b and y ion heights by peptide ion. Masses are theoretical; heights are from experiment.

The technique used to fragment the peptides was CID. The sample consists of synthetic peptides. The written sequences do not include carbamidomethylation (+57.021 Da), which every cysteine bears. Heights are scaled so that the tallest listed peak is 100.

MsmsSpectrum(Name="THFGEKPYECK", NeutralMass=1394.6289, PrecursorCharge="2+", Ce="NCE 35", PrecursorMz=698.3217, moz=[239.11,307.14,386.18,399.20,412.70,436.19,443.20,505.73,545.25,572.25,579.27,599.25,625.27,647.80,700.34,797.39,824.40,953.44,960.46,1010.46,1089.50,1157.53,1249.53,1294.59], i=[33,23,29,1,1,4,3,1,2,22,17,5,16,25,1,1,25,5,7,58,39,100,6,1], annotation=["b2","y2","b3","b7++","y6++","y3","b4","y8++","b9++","b5","y9++","y4","b10++","y10++","b6","b7","y6","y7","b8","y8","b9","y9","b10","y10"])

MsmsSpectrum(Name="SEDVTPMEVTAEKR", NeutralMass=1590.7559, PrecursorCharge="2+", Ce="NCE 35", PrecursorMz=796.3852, moz=[303.21,332.11,431.18,432.26,482.25,503.29,530.78,532.22,581.30,604.34,629.28,630.83,688.35,703.41,709.33,752.87,760.32,832.45,889.36,963.49,988.43,1060.55,1089.48,1160.51,1161.59,1260.66,1289.56,1375.69,1417.65], i=[6,11,3,2,1,3,21,10,10,9,1,14,15,10,1,1,2,6,2,4,2,100,1,1,24,1,2,1,1], annotation=["y2","b3","b4","y3","y8++","y4","y9++","b5","y10++","y5","b6","y11++","y12++","y6","b13++","y13++","b7","y7","b8","y8","b9","y9","b10","b11","y10","y11","b12","y12","b13"])

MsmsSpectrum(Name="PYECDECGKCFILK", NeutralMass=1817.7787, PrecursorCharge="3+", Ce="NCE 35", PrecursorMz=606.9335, moz=[187.14,260.20,261.12,340.69,373.28,390.17,404.74,433.25,513.27,520.35,550.20,570.21,577.79,635.30,650.23,665.22,680.38,715.32,723.76,779.84,780.30,794.27,808.47,836.84,861.37,865.50,954.30,1011.32,1025.53,1139.41,1154.57,1269.60,1299.44,1429.63,1446.51,1558.67], i=[1,3,8,1,2,4,2,2,11,3,4,3,26,4,1,13,6,26,3,100,100,4,2,1,77,5,2,1,1,1,1,1,1,1,1,1], annotation=["y3++","y2","b2","y5++","y3","b3","y6++","y7++","y8++","y4","b4","b9++","y9++","y10++","b10++","b5","y5","y11++","b11++","y12++","b12++","b6","y6","b13++","y13++","y7","b7","b8","y8","b9","y9","y10","b10","y11","b11","y12"])

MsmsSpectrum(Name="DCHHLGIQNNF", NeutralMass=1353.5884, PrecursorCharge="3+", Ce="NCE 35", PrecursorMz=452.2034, moz=[166.09,207.07,275.59,276.06,280.13,332.14,360.65,394.17,417.19,481.22,522.23,538.24,550.18,595.26,620.29,635.31,663.27,692.34,720.29,805.42,833.37,961.43], i=[9,1,1,1,1,1,2,1,5,9,1,9,1,100,1,1,1,1,1,1,1,1], annotation=["y1","b3++","b4++","b2","y2","b5++","b6++","y3","b7++","b8++","y4","b9++","b4","b10++","y10++","y5","b5","y6","b6","y7","b7","b8"])

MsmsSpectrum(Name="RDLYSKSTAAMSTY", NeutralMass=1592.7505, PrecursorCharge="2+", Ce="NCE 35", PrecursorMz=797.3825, moz=[272.14,283.13,370.16,385.22,476.25,480.23,501.20,511.77,523.74,547.29,548.28,572.24,612.81,635.31,643.28,656.32,706.85,719.33,744.32,763.41,831.36,850.44,951.49,959.45,1022.53,1046.48,1093.56,1209.55,1224.60,1311.64,1322.63,1412.68,1437.66], i=[5,5,4,3,7,2,17,5,2,3,25,6,16,33,1,10,100,2,8,29,3,9,7,5,20,5,25,2,14,3,4,1,1], annotation=["b2","y2","y3","b3","b8++","y9++","y4","b9++","y10++","b10++","b4","y5","b11++","b5","y6","b12++","b13++","y13++","y7","b6","y8","b7","b8","y9","b9","y10","b10","y11","b11","b12","y12","b13","y13"])

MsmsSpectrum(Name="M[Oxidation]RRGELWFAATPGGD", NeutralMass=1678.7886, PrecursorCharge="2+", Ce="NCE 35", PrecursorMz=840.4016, moz=[248.09,304.14,345.14,446.19,460.24,473.24,517.23,517.27,546.77,582.29,588.26,617.81,646.31,668.33,716.86,735.33,745.37,759.39,766.88,773.88,921.41,945.47,1034.49,1092.54,1163.54,1163.58,1220.56,1234.61,1335.66,1376.66,1432.72], i=[2,3,69,28,5,3,13,13,11,36,9,21,52,100,14,17,10,17,25,72,8,7,5,7,3,3,4,7,1,10,2], annotation=["y3","b2","y4","y5","b3","b7++","y6","b4","b8++","b9++","y7","b10++","b5","b11++","b12++","y8","b13++","b6","y14++","b14++","y9","b7","y10","b8","y11","b9","y12","b10","b11","y13","b12"])

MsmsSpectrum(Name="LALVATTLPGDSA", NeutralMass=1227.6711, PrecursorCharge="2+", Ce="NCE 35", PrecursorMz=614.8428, moz=[177.09,185.13,292.11,298.21,349.14,397.28,446.19,468.32,559.27,569.37,660.32,670.41,761.37,783.50,832.40,880.55,931.47,937.57,1044.56,1052.60,1115.59,1139.63], i=[1,1,1,4,1,9,100,18,17,37,17,13,23,75,18,1,3,1,1,8,1,1], annotation=["y2","b2","y3","b3","y4","b4","y5","b5","y6","b6","y7","b7","y8","b8","y9","b9","y10","b10","y11","b11","y12","b12"])

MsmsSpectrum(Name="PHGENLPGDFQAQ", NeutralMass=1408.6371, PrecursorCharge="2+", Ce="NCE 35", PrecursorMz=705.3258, moz=[218.11,235.12,292.14,346.17,373.19,421.18,459.21,493.24,532.74,535.23,596.77,608.27,632.29,648.31,656.80,665.29,745.36,762.34,802.38,875.43,917.41,989.47,1064.48,1175.53,1192.54,1263.58], i=[4,1,1,2,1,2,1,7,1,3,11,2,44,87,1,4,10,100,4,5,16,2,9,2,18,17], annotation=["y2","b2","b3","y3","b7++","b4","b9++","y4","b10++","b5","b11++","y5","b12++","b6","y12++","y6","b7","y7","b8","y8","b9","y9","b10","y11","b11","b12"])

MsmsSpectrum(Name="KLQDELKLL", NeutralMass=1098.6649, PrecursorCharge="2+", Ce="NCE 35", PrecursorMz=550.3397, moz=[242.19,243.14,245.19,308.21,364.20,370.24,373.28,428.25,429.75,484.79,485.27,486.29,486.36,614.31,615.41,727.40,730.43,855.49,858.49,968.58,971.58], i=[5,1,16,1,1,3,7,3,1,100,100,13,13,7,10,27,4,49,5,1,8], annotation=["b2","b4++","y2","y5++","b6++","b3","y3","b7++","y7++","b8++","b4","y8++","y4","b5","y5","b6","y6","b7","y7","b8","y8"])

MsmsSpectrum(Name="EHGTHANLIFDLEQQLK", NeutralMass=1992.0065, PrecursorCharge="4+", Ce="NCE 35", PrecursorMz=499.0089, moz=[147.11,188.08,213.09,260.20,267.11,287.47,317.14,323.18,324.13,325.17,374.16,374.19,379.72,388.26,412.53,425.18,430.70,437.24,450.23,487.25,510.77,516.31,523.62,535.93,557.30,560.78,562.24,576.31,578.61,616.31,618.29,633.27,645.36,674.84,716.40,739.36,758.44,803.39,860.40,863.96,867.42,873.47,923.96,973.48,1020.54,1133.62], i=[4,1,1,6,1,1,1,9,3,2,3,3,22,12,11,1,8,6,31,82,1,57,1,7,2,18,3,5,12,29,100,4,49,68,1,15,6,2,1,1,10,3,1,1,1,1], annotation=["y1","b5+++","b4++","y2","b2","b8+++","b6++","y5++","b3","b9+++","b7++","b10+++","y6++","y3","b11+++","b4","b8++","y7++","b12+++","b9++","y8++","y4","y13+++","b14+++","y14+++","b10++","b5","y15+++","b15+++","b16+++","b11++","b6","y5","b12++","y12++","b13++","y6","b14++","b8","y15++","b15++","y7","b16++","b9","y8","y9"])